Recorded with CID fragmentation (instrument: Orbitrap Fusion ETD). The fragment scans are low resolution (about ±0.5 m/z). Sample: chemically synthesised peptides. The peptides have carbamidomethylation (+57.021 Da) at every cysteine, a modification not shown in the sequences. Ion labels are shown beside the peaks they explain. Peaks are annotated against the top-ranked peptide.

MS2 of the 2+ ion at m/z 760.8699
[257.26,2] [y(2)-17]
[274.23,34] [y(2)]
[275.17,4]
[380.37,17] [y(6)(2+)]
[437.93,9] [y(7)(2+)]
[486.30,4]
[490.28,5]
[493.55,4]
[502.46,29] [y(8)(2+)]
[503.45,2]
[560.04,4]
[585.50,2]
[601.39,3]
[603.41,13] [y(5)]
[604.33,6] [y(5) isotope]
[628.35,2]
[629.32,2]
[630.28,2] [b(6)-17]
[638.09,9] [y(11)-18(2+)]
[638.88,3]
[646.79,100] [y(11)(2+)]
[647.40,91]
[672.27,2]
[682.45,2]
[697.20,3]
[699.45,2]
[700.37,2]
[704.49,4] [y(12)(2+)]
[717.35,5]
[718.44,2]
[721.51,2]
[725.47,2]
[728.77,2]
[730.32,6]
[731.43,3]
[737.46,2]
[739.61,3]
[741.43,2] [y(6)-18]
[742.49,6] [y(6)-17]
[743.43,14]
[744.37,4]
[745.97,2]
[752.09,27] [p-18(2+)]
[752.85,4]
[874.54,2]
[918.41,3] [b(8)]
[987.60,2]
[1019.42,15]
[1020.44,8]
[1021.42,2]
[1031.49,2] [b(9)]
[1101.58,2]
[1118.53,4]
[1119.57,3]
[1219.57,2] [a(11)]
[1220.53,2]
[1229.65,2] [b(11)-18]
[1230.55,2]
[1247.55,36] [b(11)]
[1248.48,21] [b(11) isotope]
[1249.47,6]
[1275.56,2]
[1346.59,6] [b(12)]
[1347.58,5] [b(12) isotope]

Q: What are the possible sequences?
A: IDSSDEDRISEVR
Match probability: 99%